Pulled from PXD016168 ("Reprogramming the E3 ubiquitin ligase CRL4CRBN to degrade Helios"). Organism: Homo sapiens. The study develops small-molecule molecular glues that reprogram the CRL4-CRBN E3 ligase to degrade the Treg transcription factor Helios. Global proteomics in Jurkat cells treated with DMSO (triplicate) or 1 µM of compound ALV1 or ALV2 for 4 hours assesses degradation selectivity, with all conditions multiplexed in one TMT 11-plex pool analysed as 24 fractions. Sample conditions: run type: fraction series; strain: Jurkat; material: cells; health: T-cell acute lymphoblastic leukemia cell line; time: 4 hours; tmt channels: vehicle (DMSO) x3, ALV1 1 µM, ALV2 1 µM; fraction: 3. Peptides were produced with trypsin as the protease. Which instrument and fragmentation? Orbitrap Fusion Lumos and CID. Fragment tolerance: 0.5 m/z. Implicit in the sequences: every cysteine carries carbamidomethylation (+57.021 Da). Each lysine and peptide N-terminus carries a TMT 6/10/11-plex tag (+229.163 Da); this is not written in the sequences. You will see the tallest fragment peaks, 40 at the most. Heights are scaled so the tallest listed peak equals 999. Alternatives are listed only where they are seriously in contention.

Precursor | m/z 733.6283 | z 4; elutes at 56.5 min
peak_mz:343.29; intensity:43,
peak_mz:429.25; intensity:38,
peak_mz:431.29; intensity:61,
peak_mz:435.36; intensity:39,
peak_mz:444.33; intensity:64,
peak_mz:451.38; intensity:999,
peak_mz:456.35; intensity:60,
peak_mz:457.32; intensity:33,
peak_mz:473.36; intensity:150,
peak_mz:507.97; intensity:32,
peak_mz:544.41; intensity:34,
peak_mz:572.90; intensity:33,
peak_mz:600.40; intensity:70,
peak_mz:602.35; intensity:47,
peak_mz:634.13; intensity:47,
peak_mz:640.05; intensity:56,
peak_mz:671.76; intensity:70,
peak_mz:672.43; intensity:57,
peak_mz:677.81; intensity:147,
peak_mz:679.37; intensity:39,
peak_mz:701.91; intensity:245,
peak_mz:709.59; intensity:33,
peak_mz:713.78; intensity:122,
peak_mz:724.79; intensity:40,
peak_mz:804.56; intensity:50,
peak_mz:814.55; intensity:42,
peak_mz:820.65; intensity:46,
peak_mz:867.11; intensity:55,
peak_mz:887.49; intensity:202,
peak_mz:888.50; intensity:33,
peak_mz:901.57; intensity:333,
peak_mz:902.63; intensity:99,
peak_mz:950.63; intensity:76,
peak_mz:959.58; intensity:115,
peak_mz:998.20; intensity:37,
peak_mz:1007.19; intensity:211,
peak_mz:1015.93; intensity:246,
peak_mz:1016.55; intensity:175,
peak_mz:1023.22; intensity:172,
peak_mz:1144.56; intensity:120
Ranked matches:
- SNPGSSQPSGAGTSNSGSGALPPYAPK | 0.90
Calculated mass: 2930.4776 Da
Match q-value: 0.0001
From protein: Zinc finger CCCH domain-containing protein 6 (ZC3H6, P61129)
Order not shown by the fragments: S1-N2, P3-S5, S6-Q7, P8-A11, G12-T13, S14-A20, P23-Y24, P26-K27
Fragment matches: b2+ at 431.29, y6++ at 451.38, y2-NH3+ at 456.35, y2+ at 473.36, y7++ at 507.97, y3+ at 544.41, b5+ at 672.43, b13++ at 679.37, b14-H2O++ at 713.78, y5+ at 804.56, b16-H2O++ at 814.55, y16++ at 867.11, b7+ at 887.49, b7+ isotope at 888.50, y6+ at 901.57, b20-H2O++ at 950.63, b20++ at 959.58, b21-H2O++ at 1007.19, b21++ at 1015.93, y20++ at 1023.22